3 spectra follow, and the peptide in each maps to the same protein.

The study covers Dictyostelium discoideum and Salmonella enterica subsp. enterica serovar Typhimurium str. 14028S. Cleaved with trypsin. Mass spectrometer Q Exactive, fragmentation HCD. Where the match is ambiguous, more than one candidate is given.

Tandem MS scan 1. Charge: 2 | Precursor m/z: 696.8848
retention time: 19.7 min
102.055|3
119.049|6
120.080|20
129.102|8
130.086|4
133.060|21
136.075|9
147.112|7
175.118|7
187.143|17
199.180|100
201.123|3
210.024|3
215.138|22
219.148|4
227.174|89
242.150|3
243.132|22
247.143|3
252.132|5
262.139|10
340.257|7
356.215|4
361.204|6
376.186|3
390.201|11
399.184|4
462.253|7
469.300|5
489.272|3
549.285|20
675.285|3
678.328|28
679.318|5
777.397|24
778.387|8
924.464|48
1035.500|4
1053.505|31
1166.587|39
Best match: LLLEFVESTVN[Deamidated]K
Reliability: near certain, 99%
Ions assigned: immonium E (102.055); immonium F (120.080); y1-H2O (129.102); y1-NH3 (130.086); y1 (147.112); a2 (199.180); internal-TV (201.123); internal-LE-CO (215.138); internal-FV-CO (219.148); b2 (227.174); internal-LE (243.132); internal-FV (247.143); y2 (262.139); b3 (340.257); internal-LLE (356.215); y3 (361.204); internal-EFV (376.186); internal-LEF (390.201); y4 (462.253); b4 (469.300); internal-LEFV (489.272); y5 (549.285); y6 (678.328); y7 (777.397); y8 (924.464); y9-H2O (1035.500); y9 (1053.505); y10 (1166.587)

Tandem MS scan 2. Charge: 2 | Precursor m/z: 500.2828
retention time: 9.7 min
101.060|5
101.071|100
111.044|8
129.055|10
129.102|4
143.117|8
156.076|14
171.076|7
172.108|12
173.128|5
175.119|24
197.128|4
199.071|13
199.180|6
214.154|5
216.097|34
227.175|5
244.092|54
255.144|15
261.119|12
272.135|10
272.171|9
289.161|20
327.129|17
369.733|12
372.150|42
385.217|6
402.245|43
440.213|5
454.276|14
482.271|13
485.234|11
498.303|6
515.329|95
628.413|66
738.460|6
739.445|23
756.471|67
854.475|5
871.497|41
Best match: [Carbamidomethyl]-ADQILLNR
Reliability: very likely, 90%
Ions assigned: a1 (101.071); y1 (175.119); internal-IL-CO (199.180); a2 (216.097); internal-IL (227.175); b2 (244.092); y2-NH3 (272.135); y2 (289.161); b3 (372.150); y3-NH3 (385.217); y3 (402.245); b4 (485.234); y4-NH3 (498.303); y4 (515.329); y5 (628.413); y6-NH3 (739.445); y6 (756.471); y7-NH3 (854.475); y7 (871.497)

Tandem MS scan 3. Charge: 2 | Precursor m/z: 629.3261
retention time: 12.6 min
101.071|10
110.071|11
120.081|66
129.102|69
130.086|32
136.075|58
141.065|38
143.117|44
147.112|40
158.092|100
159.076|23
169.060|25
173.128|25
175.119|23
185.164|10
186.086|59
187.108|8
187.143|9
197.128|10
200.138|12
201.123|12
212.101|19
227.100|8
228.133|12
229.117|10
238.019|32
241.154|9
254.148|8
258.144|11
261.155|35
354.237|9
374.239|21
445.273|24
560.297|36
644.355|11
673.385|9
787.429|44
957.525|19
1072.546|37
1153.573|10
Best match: NADGLNIDALNK
Reliability: near certain, 99%
Ions assigned: y1-H2O (129.102); y1-NH3 (130.086); y1 (147.112); a2 (158.092); b2-NH3 (169.060); b2 (186.086); internal-LN-CO (200.138); internal-ID-CO (201.123); internal-LN (228.133); internal-ID (229.117); y2 (261.155); y3 (374.239); y4 (445.273); y5 (560.297); y6 (673.385); y7 (787.429); y9 (957.525); y10 (1072.546)

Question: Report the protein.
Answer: Glutamate dehydrogenase, mitochondrial (gluD, Q54KB7, Dictyostelium discoideum).

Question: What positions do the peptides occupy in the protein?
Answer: NADGLNIDALNK (293-304), ADQILLNR (369-376), LLLEFVESTVNK (421-432).

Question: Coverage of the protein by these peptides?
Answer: 6% of the protein: 32 of 502 residues.